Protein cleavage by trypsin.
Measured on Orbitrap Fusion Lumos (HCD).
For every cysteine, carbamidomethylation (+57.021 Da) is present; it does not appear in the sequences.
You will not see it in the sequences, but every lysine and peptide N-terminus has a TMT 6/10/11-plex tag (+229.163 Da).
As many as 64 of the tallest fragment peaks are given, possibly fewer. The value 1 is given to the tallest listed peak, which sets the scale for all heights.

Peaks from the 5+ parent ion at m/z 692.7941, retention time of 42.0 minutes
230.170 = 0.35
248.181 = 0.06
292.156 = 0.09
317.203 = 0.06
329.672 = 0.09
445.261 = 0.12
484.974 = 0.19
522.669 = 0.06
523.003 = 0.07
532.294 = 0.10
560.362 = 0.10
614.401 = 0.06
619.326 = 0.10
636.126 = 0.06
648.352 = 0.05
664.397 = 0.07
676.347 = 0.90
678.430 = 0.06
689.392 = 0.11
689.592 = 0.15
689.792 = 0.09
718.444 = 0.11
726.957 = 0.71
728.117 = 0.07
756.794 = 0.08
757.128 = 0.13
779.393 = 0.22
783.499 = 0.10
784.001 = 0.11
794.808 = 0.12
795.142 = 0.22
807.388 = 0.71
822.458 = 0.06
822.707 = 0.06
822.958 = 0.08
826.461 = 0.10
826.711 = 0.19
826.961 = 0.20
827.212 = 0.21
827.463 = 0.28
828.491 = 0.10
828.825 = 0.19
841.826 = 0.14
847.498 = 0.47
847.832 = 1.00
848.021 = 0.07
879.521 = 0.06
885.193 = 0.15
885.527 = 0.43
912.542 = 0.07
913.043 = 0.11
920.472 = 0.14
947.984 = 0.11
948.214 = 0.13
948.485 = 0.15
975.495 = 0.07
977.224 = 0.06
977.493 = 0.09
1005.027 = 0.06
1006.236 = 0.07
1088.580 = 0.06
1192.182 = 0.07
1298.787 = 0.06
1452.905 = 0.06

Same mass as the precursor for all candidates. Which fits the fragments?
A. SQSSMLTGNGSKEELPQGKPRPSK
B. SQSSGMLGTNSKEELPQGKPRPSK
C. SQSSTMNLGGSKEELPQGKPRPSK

The answer is B, SQSSGMLGTNSKEELPQGKPRPSK.

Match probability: 0.99
Fragment ions:
| m/z | ion |
|---|---|
| 560.362 | y(3) |
| 614.401 | y(7)++ |
| 678.430 | y(8)++ |
| 1452.905 | y(9) |
| 726.957 | y(9)++ |
| 484.974 | y(9)+++ |
| 783.499 | y(10)++ |
| 522.669 | y(10)+++ |
| 848.021 | y(11)++ |
| 912.542 | y(12)++ |
| 756.794 | y(14)+++ |
| 794.808 | y(15)+++ |
| 828.491 | y(16)+++ |
| 847.498 | y(17)+++ |
| 885.193 | y(18)+++ |
| 317.203 | b(1) |
| 445.261 | b(2) |
| 532.294 | b(3) |
| 619.326 | b(4) |
| 676.347 | b(5) |
| 807.388 | b(6) |
| 920.472 | b(7) |
| 977.493 | b(8) |
| 947.984 | b(14)++ |
| 718.444 | y(9)-NH3++ |
| 648.352 | a(5) |
| 779.393 | a(6) |
| 689.392 | p-NH3^5 |
| 230.170 | whole tag |
| 523.003 | y(10)+++ isotope |
| 689.592 | p-NH3^5 isotope |
| 689.792 | p-NH3^5 2nd isotope |
| 757.128 | y(14)+++ isotope |
| 784.001 | y(10)++ isotope |
| 795.142 | y(15)+++ isotope |
| 828.825 | y(16)+++ isotope |
| 847.832 | y(17)+++ isotope |
| 885.527 | y(18)+++ isotope |
| 913.043 | y(12)++ isotope |
| 948.485 | b(14)++ isotope |